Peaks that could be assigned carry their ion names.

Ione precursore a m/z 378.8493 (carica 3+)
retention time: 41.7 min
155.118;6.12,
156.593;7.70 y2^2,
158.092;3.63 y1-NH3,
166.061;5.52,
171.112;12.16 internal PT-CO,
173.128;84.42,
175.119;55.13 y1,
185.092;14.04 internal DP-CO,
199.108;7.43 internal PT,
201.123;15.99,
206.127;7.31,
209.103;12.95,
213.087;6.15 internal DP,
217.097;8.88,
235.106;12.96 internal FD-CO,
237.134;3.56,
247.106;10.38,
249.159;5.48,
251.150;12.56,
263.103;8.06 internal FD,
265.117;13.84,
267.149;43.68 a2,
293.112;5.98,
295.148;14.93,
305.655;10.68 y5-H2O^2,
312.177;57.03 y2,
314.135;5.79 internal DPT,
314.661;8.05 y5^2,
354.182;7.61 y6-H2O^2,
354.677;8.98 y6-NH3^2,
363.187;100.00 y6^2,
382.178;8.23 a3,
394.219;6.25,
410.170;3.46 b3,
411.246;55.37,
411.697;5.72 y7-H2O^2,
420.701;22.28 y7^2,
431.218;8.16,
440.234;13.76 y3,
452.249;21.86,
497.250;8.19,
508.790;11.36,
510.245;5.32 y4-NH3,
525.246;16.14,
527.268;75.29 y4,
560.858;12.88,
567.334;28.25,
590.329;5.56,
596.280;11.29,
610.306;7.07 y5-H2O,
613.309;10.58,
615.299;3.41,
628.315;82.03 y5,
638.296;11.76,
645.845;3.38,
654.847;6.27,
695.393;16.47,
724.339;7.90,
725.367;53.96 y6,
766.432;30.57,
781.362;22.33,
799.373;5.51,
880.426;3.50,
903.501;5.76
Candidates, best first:
1) FFDPTSQHR	confident, 99%
Chemical formula: C51H71N15O15
Monoisotopic mass: 1133.5254 Da
Mass error: +0.6 ppm
Protein's organism: Homo sapiens
Likely co-fragmented peptide: TVEYLHAQGVVHR, charge 4, m/z 377.95; its peaks: b2 201.123, y3 411.246, y5 567.334, y6 695.393, y7 766.432

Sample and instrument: The specimen is from Homo sapiens. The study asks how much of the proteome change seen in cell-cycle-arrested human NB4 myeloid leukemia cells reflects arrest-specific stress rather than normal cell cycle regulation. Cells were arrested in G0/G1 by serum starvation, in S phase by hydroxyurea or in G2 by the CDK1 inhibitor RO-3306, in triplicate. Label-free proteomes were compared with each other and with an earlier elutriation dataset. The sample: strain: NB4; material: cells; medium: RPMI-1640; method: label-free nanoLC-MS/MS, Q Exactive, Top10 HCD. Spectra were acquired by HCD fragmentation.